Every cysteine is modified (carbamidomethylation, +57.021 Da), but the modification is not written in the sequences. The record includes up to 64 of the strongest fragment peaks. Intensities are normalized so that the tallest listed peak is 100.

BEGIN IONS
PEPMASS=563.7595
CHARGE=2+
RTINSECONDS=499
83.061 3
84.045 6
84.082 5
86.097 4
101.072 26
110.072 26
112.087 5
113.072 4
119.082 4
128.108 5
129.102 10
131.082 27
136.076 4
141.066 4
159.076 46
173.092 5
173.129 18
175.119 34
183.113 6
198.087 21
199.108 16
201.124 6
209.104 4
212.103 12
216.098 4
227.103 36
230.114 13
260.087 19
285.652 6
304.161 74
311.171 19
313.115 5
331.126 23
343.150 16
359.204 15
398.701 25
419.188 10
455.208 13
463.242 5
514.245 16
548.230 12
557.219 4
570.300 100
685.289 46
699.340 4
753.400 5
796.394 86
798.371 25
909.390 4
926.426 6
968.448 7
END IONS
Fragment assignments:
570.300,y5+
796.394,y7+
159.076,b2+
227.103,PE internal
175.119,y1+
131.082,a2+
398.701,y7++
331.126,b4+
198.087,b3-H2O+
260.087,SGD internal
199.108,PE-CO internal
359.204,y3+
212.103,PN internal
968.448,y9+
285.652,y5++
84.045,immonium E-H2O
112.087,immonium R-NH3
313.115,b4-H2O+
699.340,y6+
216.098,b3+
141.066,b2-H2O+
557.219,b6+
Match: ASGDPEPNPSR (confidence 99%)
Formula: C45H71N15O19; Error: -0.5 ppm; Intensity explained: 56%; Bonds covered: 7 of 10; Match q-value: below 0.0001; Protein match: Serine/threonine-protein kinase pkn6 (pkn6, P54738); Position in protein: 616-626
Probably mixed in: VTQLHEDER/2 at m/z 563.78, with b2+ 201.124, y2+ 304.161, y3+ 419.188, y4+ 548.230, y5+ 685.289, y6+ 798.371, y7+ 926.426

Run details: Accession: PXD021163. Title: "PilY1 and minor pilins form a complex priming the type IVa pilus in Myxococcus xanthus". The sample material stems from Myxococcus xanthus DK 1622. Recorded for this sample: strain: DK1622 derivative. Proteolytic enzyme: trypsin. Acquisition was done on Q Exactive.